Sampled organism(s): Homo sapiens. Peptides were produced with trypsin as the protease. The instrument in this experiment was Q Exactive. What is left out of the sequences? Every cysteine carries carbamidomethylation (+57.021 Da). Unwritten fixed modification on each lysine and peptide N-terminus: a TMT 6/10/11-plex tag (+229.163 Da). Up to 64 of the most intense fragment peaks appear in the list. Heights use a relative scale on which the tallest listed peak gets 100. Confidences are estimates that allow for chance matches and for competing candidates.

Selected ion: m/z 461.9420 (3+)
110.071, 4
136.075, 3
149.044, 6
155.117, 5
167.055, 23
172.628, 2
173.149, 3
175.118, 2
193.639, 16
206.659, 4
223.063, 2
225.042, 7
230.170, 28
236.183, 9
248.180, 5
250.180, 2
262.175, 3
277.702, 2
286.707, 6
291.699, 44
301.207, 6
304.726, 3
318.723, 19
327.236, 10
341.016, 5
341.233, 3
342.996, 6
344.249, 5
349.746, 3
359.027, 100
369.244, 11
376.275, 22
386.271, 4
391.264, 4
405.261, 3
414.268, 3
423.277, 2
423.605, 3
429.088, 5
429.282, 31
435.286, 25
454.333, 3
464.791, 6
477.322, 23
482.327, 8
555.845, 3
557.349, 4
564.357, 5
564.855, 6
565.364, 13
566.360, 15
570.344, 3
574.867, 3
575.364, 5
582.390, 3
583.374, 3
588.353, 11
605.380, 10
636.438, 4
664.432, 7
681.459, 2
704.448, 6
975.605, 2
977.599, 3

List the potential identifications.
RLT[Phospho]VQTK
ID confidence: 99%

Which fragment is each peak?
y1 = 376.28 | y2 = 477.32 | y3 = 605.38 | y4 = 704.45 | b1 = 386.27 | b1^2 = 193.64 | b2^2 = 250.18 | y3-NH3 = 588.35 | b2-NH3 = 482.33 | b3-H3PO4 = 582.39 | b3-H3PO4^2 = 291.70 | b4-H3PO4 = 681.46 | b4-H3PO4^2 = 341.23 | b5-H3PO4^2 = 405.26 | prec-H3PO4^3 = 429.28 | intact tag = 230.17